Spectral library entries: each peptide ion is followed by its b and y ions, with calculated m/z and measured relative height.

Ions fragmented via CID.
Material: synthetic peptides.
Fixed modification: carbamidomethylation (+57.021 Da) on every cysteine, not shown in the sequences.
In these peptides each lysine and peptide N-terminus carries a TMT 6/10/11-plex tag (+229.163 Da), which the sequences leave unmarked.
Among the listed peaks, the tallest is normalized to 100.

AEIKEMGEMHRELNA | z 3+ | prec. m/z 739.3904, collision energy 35
301.2073 6 b1
430.2499 17 b2
450.7996 11 b4++
515.3209 45 b5++
543.3340 8 b3
580.8411 20 b6++
594.2684 3 y10++
602.3256 11 y5
609.3519 11 b7++
658.7897 3 y11++
673.8732 76 b8++
807.9229 20 b10++
837.4187 14 y12++
870.4250 24 y7
885.9734 5 b11++
893.9607 42 y13++
950.4947 6 b12++
958.4820 23 y14++
999.4677 6 y8
1007.0367 5 b13++
1029.6345 100 b5
1056.4891 18 y9
1187.5295 18 y10
1316.5721 6 y11

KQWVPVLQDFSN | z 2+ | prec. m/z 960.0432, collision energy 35
587.4281 6 b1
598.8814 11 b6++
610.2467 2 y5
655.4235 10 b7++
715.4867 6 b2
719.4528 16 b8++
723.3308 4 y6
776.9662 100 b9++
850.5004 21 b10++
894.0164 33 b11++
901.5660 22 b3
919.4520 28 y8
1000.6344 87 b4
1018.5204 2 y9
1097.6871 1 b5
1196.7556 15 b6
1309.8396 10 b7
1437.8982 3 b8
1552.9252 1 b9

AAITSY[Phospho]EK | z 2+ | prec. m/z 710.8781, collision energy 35
301.2073 33 b1
372.2444 55 b2
376.2757 55 y1
468.7175 2 y5++
485.3285 67 b3
505.3183 9 y2
560.7781 3 y7++
586.3762 22 b4
673.4082 11 b5
748.3480 10 y3
835.3800 31 y4
916.4379 2 b6
936.4277 100 y5
1045.4805 25 b7
1049.5117 33 y6
1120.5488 28 y7

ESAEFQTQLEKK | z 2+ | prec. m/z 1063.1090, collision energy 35
359.2128 12 b1
376.2757 17 y1
446.2448 16 b2
517.2819 19 b3
602.8869 8 y6++
646.3245 61 b4
666.9162 3 y7++
733.5336 100 y2
740.4504 23 y8++
793.3929 42 b5
804.9717 10 y9++
840.4902 12 y10++
862.5762 41 y3
875.4748 31 b11++
884.0063 85 y11++
921.4515 53 b6
975.6603 64 y4
1022.4992 23 b7
1103.7189 25 y5
1150.5577 32 b8
1204.7666 58 y6
1263.6418 23 b9
1332.8251 27 y7
1392.6844 52 b10
1479.8936 50 y8
1608.9362 18 y9
1679.9733 13 y10
1749.9424 18 b11
1767.0052 22 y11

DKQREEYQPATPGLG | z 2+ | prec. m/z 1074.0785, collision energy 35
343.1976 11 y4
345.1971 4 b1
444.2453 3 y5
612.3351 10 y7
702.4550 3 b2
704.3853 5 b7++
723.3546 3 y13++
740.3937 2 y8
768.4146 53 b8++
816.9409 17 b9++
830.5136 5 b3
852.4595 49 b10++
901.9836 53 y14++
903.4570 100 y9
951.5097 4 b12++
980.0204 27 b13++
986.6147 7 b4
1036.5625 31 b14++
1115.6573 5 b5
1244.7000 11 b6
1317.6433 2 y12
1407.7633 8 b7
1445.7019 1 y13
1535.8218 30 b8
1703.9117 3 b10
1802.9598 3 y14
1804.9594 8 b11

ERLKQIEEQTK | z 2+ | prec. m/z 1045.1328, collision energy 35
359.2128 2 b1
376.2757 16 y1
477.3234 12 y2
515.3139 4 b2
557.3608 3 b5++
605.3820 29 y3
628.3979 3 b3
678.4242 10 b7++
731.4375 1 y8++
734.4246 43 y4
742.9455 12 b8++
787.9796 5 y9++
806.9748 17 b9++
857.4986 22 b10++
863.4672 19 y5
866.0301 100 y10++
976.5513 12 y6
985.6559 11 b4
1104.6099 8 y7
1113.7145 10 b5
1226.7985 12 b6
1355.8411 48 b7
1461.8677 9 y8
1484.8837 43 b8
1574.9518 9 y9
1612.9423 12 b9
1713.9900 9 b10
1731.0529 5 y10

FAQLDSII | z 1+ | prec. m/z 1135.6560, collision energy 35
377.2386 2 b1
448.2757 4 b2
576.3343 11 b3
689.4184 11 b4
804.4453 100 b5
891.4774 34 b6
1004.5614 91 b7

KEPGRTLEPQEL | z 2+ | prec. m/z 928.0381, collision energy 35
486.2558 11 y4
493.2693 6 y8++
564.3505 3 b6++
587.4281 24 b1
620.8925 9 b7++
685.4138 100 b8++
716.4707 53 b2
733.9402 5 b9++
797.9695 17 b10++
813.5234 2 b3
829.4302 1 y7
862.4908 75 b11++
870.5449 7 b4
985.5313 3 y8
1026.6460 7 b5
1042.5527 2 y9
1127.6937 1 b6
1139.6055 60 y10
1240.7778 5 b7
1268.6481 10 y11
1369.8203 30 b8

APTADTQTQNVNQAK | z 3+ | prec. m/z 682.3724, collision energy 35
288.1894 5 y3++
301.2073 13 b1
345.2108 11 y4++
376.2757 100 y1
394.7450 5 y5++
398.2601 3 b2
447.3128 87 y2
451.7665 15 y6++
499.3078 28 b3
515.7958 13 y7++
566.3196 20 y8++
570.3448 20 b4
575.3714 31 y3
630.3489 23 y9++
685.3718 7 b5
689.4144 98 y4
738.3862 5 y11++
773.9048 5 y12++
786.4195 15 b6
788.4828 23 y5
902.5257 28 y6
914.4781 33 b7
1015.5258 13 b8
1030.5842 5 y7
1131.6320 3 y8
1143.5844 15 b9
1257.6273 5 b10
1356.6957 8 b11

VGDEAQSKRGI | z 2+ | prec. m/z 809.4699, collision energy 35
329.2386 9 b1
345.2245 3 y3
386.2601 6 b2
459.2901 1 y6++
494.8087 13 y7++
501.2870 85 b3
559.3300 100 y8++
616.8434 5 y9++
630.3297 20 b4
637.3613 5 b8++
645.3542 8 y10++
701.3668 9 b5
702.4824 6 y4
715.4118 30 b9++
743.9225 26 b10++
789.5144 9 y5
829.4253 4 b6
916.4573 3 b7
917.5730 6 y6
988.6101 26 y7
1117.6527 72 y8
1232.6797 3 y9
1273.7152 2 b8
1289.7010 21 y10

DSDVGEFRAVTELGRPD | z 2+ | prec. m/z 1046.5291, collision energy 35
345.1971 4 b1
432.2292 1 b2
444.2201 3 y4
547.2561 17 b3
557.3042 8 y5
603.8013 2 b9++
630.8384 5 y11++
646.3245 2 b4
653.3354 2 b10++
686.3468 4 y6
695.3597 2 y12++
703.3460 6 b5
723.8704 2 y13++
768.3806 5 b12++
773.4046 66 y14++
787.3945 4 y7
824.9226 1 b13++
830.9181 4 y15++
832.3886 11 b6
853.4333 6 b14++
874.4341 100 y16++
886.4629 7 y8
931.4839 40 b15++
957.5000 11 y9
979.4570 49 b7
1135.5581 3 b8
1206.5952 2 b9
1260.6696 7 y11
1305.6637 2 b10
1389.7122 1 y12
1406.7113 1 b11
1535.7539 7 b12
1545.8020 8 y14
1705.8595 1 b14
1747.8610 3 y16

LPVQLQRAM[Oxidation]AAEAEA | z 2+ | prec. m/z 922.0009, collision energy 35
343.2543 44 b1
440.3070 2 b2
490.2144 1 y5
532.2455 3 y10++
539.3754 7 b3
561.2515 3 y6
641.8788 11 b9++
667.4340 11 b4
677.3973 13 b10++
702.3510 4 y13++
708.2869 2 y7
712.9159 13 b11++
750.8774 7 y14++
777.4372 54 b12++
779.3240 1 y8
780.5181 21 b5
812.9557 39 b13++
877.4771 100 b14++
935.4251 3 y9
1063.4836 4 y10
1064.6777 5 b7
1135.7148 3 b8
1176.5677 3 y11
1282.7502 3 b9
1304.6263 3 y12
1353.7874 3 b10
1403.6947 1 y13
1424.8245 2 b11
1500.7476 42 y14
1624.9042 2 b13